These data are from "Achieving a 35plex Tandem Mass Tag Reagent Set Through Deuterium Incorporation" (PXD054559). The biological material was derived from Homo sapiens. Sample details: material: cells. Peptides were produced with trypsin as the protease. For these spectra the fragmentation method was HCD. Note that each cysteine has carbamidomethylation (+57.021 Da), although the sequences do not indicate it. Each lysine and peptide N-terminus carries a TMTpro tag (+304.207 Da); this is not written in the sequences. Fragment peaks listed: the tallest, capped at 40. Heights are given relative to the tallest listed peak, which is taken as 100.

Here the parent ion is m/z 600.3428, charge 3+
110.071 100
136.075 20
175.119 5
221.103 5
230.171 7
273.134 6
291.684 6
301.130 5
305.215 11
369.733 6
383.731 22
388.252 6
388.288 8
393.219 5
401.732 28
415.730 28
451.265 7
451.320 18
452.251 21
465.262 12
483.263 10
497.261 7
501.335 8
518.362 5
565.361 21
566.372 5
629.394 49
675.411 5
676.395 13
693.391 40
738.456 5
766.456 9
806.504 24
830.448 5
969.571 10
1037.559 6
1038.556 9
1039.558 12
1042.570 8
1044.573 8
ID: M(ox)LQHYLQNK, high, 99%
Modifications: oxidation on M1; Molecular formula: C68[13C]14H133N17[15N]4O21S; Matched intensity: 68%; Cleavages seen: 6 of 8; Organism: Homo sapiens; Precursor neutral mass: 1798.007 Da
Marked peaks: 451.320 -> y(1); 565.361 -> y(2); 806.504 -> y(4); 969.571 -> y(5); 452.251 -> b(1); 693.391 -> b(3); 830.448 -> b(4); 415.730 -> b(4) 2+; 497.261 -> b(5) 2+; 675.411 -> y(3)-H2O; 676.395 -> y(3)-NH3; 501.335 -> b(2)-CH4SO; 629.394 -> b(3)-CH4SO; 766.456 -> b(4)-CH4SO; 273.134 -> int(HY-CO); 301.130 -> int(HY); 110.071 -> imm(H); 136.075 -> imm(Y); 305.215 -> cleaved tag